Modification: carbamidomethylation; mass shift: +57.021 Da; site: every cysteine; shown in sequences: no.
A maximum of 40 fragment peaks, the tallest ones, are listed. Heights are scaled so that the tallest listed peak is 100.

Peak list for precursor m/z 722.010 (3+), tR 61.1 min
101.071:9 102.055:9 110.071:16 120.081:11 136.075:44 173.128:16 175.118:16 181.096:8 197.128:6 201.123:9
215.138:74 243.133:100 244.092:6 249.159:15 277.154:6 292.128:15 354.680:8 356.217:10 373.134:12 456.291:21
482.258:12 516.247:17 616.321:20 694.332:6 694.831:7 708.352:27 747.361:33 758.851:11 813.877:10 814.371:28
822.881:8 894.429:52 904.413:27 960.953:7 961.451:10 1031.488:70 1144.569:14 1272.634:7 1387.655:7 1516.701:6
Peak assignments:
- 175.118: y1 +R
- 456.291: y4 +PLA
- 616.321: y5 +C
- 747.361: y6 +M
- 894.429: y7 +F
- 1031.488: y8 +H
- 516.247: y8(2+)
- 1144.569: y9 +I
- 1272.634: y10 +Q
- 1387.655: y11 +D
- 694.332: y11(2+)
- 1516.701: y12 +E
- 758.851: y12(2+)
- 822.881: y13(2+) +Q
- 904.413: y14(2+) +Y
- 960.953: y15(2+) +I
- 243.133: b2 +LE
- 356.217: b3 +I
- 813.877: y13-18(2+)
- 814.371: y13-17(2+)
- 215.138: a2
- 244.092: internal DQ
- 249.159: internal IY-28
- 277.154: internal IY
- 292.128: internal YQ
- 373.134: internal QED
- 101.071: imm(Q)
- 102.055: imm(E)
- 110.071: imm(H)
- 120.081: imm(F)
- 136.075: imm(Y)
- 694.831: y11(2+) M+1
- 961.451: y15(2+) M+1
Best candidate: LEIYQEDQIHFMCPLAR via the M+1 peak - 90%
Modified residues: only the fixed ones
Bond coverage: 13 of 16
Species: Homo sapiens
Observed mass: 2163.008 Da (M+1 peak)
Order not fixed by the main ion series: L1-E2, P14-A16

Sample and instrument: This one is from Homo sapiens. Recorded for this sample: strain: HEK293; material: cells; extract: total proteome; method: SILAC labelling; fraction: 06. Proteolysis was carried out with trypsin. Fragmentation used: HCD.